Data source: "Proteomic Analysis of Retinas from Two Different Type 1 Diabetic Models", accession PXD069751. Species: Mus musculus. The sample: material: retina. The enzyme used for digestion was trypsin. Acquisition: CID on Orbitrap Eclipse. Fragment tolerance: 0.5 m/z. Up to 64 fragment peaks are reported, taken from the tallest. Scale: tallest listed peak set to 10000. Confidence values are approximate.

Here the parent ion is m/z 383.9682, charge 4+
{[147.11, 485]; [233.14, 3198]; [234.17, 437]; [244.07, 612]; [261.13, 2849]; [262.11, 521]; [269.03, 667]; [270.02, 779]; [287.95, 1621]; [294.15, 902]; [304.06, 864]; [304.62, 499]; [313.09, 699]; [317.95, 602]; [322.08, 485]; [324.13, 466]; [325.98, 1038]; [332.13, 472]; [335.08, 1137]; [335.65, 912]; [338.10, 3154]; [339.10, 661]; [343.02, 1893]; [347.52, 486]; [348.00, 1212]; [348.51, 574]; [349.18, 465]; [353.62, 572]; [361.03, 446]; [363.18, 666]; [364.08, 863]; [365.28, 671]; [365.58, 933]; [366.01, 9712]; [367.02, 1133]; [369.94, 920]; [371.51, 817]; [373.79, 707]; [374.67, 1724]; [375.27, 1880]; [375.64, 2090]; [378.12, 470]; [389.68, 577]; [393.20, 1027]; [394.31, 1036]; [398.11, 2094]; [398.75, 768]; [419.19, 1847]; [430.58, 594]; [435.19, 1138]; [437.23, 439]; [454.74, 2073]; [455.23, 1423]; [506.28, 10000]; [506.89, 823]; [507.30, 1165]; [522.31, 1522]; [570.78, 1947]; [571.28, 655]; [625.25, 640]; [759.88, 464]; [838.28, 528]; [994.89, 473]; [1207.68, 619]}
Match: KDPNKLVLCEVFK, almost certain
PTMs: none | Elemental formula: C70H117N17O19S | Mass error: +0.3 ppm | Protein: Glutamine synthetase (Glul, P15105) | Location: 91-103 | Taxon: Mus musculus | Precursor neutral mass: 1531.844 Da
Peak labels: 147.11 y1, 294.15 y2, 393.20 y3, 522.31 y4, 625.25 y5, 369.94 y6^2+, 419.19 y7^2+, 244.07 b2, 455.23 b4, 233.14 b6^3+, 398.11 b7^2+, 454.74 b8^2+, 506.28 b9^2+, 338.10 b9^3+, 570.78 b10^2+, 375.27 y3-H2O, 324.13 b3-NH3, 437.23 b4-H2O